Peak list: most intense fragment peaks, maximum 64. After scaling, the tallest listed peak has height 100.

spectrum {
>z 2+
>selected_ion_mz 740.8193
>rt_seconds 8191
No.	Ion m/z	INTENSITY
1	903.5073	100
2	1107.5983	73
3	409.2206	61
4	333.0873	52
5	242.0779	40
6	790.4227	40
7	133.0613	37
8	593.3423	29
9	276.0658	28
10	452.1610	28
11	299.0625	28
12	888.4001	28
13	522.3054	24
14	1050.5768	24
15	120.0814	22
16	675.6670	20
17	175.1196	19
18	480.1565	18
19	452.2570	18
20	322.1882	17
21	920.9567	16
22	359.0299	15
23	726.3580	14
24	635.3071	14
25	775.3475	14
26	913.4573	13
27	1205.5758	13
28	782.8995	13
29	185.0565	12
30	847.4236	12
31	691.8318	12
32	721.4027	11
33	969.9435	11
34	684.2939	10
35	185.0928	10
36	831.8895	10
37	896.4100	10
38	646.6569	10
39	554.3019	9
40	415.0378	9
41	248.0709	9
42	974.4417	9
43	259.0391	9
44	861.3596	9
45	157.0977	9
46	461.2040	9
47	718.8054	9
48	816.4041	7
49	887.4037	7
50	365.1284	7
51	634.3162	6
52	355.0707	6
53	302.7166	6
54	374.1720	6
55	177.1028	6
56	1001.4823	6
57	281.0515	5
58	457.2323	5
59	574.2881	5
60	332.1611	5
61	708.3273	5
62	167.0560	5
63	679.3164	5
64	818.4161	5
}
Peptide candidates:
* DC[+57.0215]GFLS[+79.9663]QALSFR (99%)
Elemental formula: C61H94N17O22PS; Precursor mass error: +1.5 ppm; Bond coverage: 10 of 11; Species: Homo sapiens; Precursor neutral mass: 1479.624 Da
Explained peaks: 175.1196 = y(1); 322.1882 = y(2); 409.2206 = y(3); 522.3054 = y(4); 593.3423 = y(5); 721.4027 = y(6); 888.4001 = y(7); 1001.4823 = y(8); 1205.5758 = y(10); 276.0658 = b(2); 333.0873 = b(3); 480.1565 = b(4); 790.4227 = y(7)-H3PO4; 903.5073 = y(8)-H3PO4; 452.2570 = y(8)-H3PO4²⁺; 1050.5768 = y(9)-H3PO4; 1107.5983 = y(10)-H3PO4; 554.3019 = y(10)-H3PO4²⁺; 634.3162 = y(11)-H3PO4²⁺; 861.3596 = b(8)-H3PO4; 974.4417 = b(9)-H3PO4; 248.0709 = a(2); 452.1610 = a(4); 691.8318 = precursor-H3PO4²⁺; 365.1284 = C[+57.0215]GF internal; 120.0814 = immonium F

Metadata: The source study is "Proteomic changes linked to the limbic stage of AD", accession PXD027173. This one is from Homo sapiens. The digestion used trypsin. The instrument was Q Exactive HF, and the fragmentation method was HCD.